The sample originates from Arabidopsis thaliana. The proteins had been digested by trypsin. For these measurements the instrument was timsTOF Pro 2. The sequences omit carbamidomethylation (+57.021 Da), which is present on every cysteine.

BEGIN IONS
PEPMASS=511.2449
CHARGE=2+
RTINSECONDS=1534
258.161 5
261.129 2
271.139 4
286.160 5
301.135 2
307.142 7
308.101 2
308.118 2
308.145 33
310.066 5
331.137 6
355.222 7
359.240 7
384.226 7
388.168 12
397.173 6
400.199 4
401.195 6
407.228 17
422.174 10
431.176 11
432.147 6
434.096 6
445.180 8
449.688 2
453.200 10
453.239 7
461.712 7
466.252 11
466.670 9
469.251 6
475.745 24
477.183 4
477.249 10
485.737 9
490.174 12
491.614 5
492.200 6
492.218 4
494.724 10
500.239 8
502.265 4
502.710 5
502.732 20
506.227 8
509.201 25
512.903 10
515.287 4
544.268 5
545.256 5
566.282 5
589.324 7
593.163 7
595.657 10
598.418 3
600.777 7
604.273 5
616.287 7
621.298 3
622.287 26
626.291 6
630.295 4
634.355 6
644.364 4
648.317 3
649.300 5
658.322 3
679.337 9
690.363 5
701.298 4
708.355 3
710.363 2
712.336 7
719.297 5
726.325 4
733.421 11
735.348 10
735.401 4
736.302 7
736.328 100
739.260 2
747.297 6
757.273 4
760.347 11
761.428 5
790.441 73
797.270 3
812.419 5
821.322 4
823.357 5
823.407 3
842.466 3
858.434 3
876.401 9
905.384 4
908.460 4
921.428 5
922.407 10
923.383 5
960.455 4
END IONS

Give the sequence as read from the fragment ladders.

Precursor at m/z 511.2449 and 2+, hence neutral mass 1020.475 Da.

y ladder from the C-terminus, baseline water + proton = 19.018:
y2 307.142: +288.124 = a mass that would fit C(+57.02) + K
y3 422.174: +115.032 = maybe D
y4 509.201: +87.027 = S
y5 622.287: +113.086 = L/I
y6 736.328: +114.041 = N
y7 922.407: +186.079 = W
Whole peptide (MH+) minus the last y ion: 99.08 = V

The b-ion series, read from the N-terminus, with a start of 1.007 (one proton):
b2 286.160: +285.153 = a mass that would fit E + R, or V + W
b3 400.199: +114.039 = N

From these steps alone: VWNLS[gap 115.032][gap 288.124]. L is written for L/I.

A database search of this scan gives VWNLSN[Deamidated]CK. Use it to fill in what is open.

N[Deamidated] accounts for the 115.032 gap (calc. 115.027).
C[Carbamidomethyl]K accounts for the 288.124 gap (calc. 288.126).
Whole peptide: calculated 1020.470 Da, measured 1020.475.

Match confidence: firm, 99%
Fragment matches:
m/z 736.328: y6
m/z 622.287: y5
m/z 509.201: y4
m/z 502.732: precursor-NH3²⁺
m/z 922.407: y7
m/z 422.174: y3
m/z 453.200: y7-NH3²⁺
m/z 461.712: y7²⁺
m/z 307.142: y2
m/z 286.160: b2
m/z 604.273: y5-H2O
m/z 719.297: y6-NH3
m/z 258.161: a2
m/z 905.384: y7-NH3
m/z 400.199: b3